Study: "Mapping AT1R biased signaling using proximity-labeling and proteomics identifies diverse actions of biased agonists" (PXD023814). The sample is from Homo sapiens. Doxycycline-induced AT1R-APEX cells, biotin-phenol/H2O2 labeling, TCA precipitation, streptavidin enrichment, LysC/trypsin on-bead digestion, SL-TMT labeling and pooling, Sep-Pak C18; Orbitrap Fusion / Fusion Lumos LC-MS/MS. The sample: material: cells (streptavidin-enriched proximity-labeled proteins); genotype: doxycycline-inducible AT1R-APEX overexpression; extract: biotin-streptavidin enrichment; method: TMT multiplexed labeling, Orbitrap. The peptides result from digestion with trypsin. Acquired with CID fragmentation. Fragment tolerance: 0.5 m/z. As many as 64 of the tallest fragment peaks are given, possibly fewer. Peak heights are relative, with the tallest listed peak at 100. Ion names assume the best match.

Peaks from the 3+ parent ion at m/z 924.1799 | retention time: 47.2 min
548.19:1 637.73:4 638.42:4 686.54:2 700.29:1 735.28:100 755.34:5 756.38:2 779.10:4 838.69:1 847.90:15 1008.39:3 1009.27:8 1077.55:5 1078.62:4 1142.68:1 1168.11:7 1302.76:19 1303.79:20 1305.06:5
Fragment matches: 735.28 -> y12++; 1302.76 -> b10; 847.90 -> y14++; 1077.55 -> b8; 1078.62 -> b8 isotope; 637.73 -> y10++; 1008.39 -> y17++; 686.54 -> y11++; 548.19 -> y3
Best hit: (tmt)-EEPGLPPQPQPPPPPLPQPGDK(tmt)
Conf.: 0.90
Modifications: a TMT 6/10/11-plex tag on the N-terminus and a TMT 6/10/11-plex tag on K22 | Precursor error: +2.6 ppm | Bonds covered: 6 of 21 | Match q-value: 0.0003 | Source protein: Insulin receptor substrate 2 (IRS2, Q9Y4H2) | Position in protein: 1260-1281 | Taxon: Homo sapiens | Order not shown by the fragments: E1-L5, P6-Q8, P9-Q10, P13-P19, G20-K22